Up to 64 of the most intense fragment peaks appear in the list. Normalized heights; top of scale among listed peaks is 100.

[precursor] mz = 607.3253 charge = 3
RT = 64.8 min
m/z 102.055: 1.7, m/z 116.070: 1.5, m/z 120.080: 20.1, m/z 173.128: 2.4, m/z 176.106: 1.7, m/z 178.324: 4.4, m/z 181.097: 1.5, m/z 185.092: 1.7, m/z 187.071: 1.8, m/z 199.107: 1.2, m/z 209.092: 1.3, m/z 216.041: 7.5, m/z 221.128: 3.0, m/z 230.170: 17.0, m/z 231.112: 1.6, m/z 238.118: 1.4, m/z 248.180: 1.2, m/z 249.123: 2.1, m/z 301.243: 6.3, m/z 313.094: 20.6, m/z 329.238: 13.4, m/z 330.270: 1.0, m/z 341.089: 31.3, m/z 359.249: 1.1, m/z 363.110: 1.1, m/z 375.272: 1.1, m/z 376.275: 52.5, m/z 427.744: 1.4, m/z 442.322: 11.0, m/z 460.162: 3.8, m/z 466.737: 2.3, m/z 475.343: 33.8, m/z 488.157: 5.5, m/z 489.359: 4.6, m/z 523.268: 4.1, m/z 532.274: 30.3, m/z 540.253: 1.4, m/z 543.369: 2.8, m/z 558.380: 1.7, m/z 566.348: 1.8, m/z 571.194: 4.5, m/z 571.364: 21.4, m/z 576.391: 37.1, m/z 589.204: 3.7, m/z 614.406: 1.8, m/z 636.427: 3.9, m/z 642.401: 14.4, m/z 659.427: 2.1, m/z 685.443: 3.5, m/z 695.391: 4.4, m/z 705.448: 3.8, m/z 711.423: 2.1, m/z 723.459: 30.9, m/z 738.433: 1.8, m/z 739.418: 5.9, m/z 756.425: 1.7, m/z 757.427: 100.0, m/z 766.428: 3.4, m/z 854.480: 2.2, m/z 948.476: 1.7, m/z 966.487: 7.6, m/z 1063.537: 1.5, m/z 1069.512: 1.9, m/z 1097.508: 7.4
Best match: [+229.1629]-VLEADPY[+79.9663]FTVK[+229.1629]
Confidence: almost certain
Formula: C77[13C]8H133N14[15N]2O25P
Calculated mass: 1818.9574 Da
Precursor error: -1.9 ppm
Share of listed intensity explained: 89%
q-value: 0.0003
Protein's organism: Mus musculus
Order not shown by the fragments: none
Marked peaks: 376.275 (y1) | 475.343 (y2) | 576.391 (y3) | 723.459 (y4) | 966.487 (y5) | 1063.537 (y6) | 532.274 (y6^2+) | 329.238 (b1) | 442.322 (b2) | 571.364 (b3) | 642.401 (b4) | 757.427 (b5) | 854.480 (b6) | 1097.508 (b7) | 359.249 (y1-NH3) | 558.380 (y3-H2O) | 705.448 (y4-H2O) | 948.476 (y5-H2O) | 523.268 (y6-H2O^2+) | 739.418 (b5-H2O) | 301.243 (a1) | 543.369 (a3) | 614.406 (a4) | 1069.512 (a7) | 187.071 (int(AD)) | 221.128 (int(FT-CO)) | 231.112 (int(FT-H2O)) | 249.123 (int(FT)) | 313.094 (int(PY[+79.9663]-CO)) | 341.089 (int(PY[+79.9663])) | 488.157 (int(PY[+79.9663]F)) | 589.204 (int(PY[+79.9663]FT)) | 102.055 (imm(E)) | 120.080 (imm(F)) | 216.041 (imm(Y(ph))) | 230.170 (whole tag)

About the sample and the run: Species: Mus musculus. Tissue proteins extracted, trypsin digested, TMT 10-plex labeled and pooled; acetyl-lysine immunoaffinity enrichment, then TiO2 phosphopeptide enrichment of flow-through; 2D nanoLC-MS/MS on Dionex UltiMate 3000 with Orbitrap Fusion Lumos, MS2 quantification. Digested with trypsin. The instrument in this experiment was Orbitrap Fusion Lumos.